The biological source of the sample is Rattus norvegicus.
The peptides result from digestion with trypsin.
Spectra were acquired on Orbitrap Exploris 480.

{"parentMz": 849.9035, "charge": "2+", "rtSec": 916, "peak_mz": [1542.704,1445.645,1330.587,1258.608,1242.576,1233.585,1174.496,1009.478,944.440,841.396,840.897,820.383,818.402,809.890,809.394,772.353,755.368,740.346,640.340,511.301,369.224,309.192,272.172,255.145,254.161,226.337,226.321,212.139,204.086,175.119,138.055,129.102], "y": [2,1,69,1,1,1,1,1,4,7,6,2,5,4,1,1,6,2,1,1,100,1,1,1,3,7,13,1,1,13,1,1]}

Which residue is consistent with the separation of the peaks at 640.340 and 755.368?
Peak-to-peak difference 115.028; matches aspartate (D), residue mass 115.027.

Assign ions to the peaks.
y1+ = 175.119; b2+ = 254.161; y2-NH3+ = 255.145; y2+ = 272.172; y3+ = 369.224; b4+ = 511.301; b5+ = 640.340; b6+ = 755.368; p-H2O++ = 840.897; p-NH3++ = 841.396; y10+ = 944.440; b13+ = 1330.587; y14+ = 1445.645; y15+ = 1542.704

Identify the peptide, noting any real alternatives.
- RPKEEDSSAGTGDPPR [very high]